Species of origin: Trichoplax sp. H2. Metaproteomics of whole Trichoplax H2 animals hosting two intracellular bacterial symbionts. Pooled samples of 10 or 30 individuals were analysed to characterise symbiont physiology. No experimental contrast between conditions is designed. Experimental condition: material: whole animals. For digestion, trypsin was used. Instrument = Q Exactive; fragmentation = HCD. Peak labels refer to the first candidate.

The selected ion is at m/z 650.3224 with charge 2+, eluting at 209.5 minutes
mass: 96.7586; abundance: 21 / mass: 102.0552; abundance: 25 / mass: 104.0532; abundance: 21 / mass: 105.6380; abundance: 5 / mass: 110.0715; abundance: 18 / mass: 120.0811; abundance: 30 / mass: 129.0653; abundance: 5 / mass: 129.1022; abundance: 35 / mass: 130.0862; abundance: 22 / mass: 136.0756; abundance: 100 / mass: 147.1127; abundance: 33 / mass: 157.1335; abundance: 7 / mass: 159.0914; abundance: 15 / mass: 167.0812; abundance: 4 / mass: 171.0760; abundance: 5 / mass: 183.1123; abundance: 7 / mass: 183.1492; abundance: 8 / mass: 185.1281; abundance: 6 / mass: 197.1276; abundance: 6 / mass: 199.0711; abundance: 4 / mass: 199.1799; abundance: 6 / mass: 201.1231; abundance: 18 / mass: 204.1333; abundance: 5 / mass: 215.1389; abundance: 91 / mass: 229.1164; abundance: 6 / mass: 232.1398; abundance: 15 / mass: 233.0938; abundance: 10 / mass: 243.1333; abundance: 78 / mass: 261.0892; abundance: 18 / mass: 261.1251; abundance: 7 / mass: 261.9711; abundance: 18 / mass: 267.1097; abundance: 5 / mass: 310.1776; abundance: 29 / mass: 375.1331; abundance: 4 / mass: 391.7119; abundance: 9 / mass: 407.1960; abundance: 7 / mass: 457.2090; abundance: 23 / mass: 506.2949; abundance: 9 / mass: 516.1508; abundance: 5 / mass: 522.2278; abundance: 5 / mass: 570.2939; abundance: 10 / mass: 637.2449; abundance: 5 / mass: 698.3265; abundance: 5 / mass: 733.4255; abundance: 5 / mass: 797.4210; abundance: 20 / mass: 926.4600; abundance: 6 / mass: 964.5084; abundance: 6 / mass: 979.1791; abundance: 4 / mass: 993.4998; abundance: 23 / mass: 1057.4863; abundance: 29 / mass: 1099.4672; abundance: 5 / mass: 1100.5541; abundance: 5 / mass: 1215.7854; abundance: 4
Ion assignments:
147.1127,y1 +K
310.1776,y2 +Y
457.2090,y3 +M(ox)
570.2939,y4 +I
797.4210,y6 +NI
926.4600,y7 +E
1057.4863,y8 +M
243.1333,b2 +IE
129.1022,y1-H2O
130.0862,y1-NH3
506.2949,y4-CH4SO
733.4255,y6-CH4SO
993.4998,y8-CH4SO
215.1389,a2
233.0938,int EM-CO
261.0892,int EM
261.1251,int IM(ox)
375.1331,int MEN
102.0552,Imm-E
104.0532,Imm-M
136.0756,Imm-Y
Top candidate: IEMENIIM(ox)YK, probability 99%
Modifications: oxidation on M8
Formula: C57H94N12O18S2
Intensity explained: 69%
Backbone bonds with an ion: 7 of 9
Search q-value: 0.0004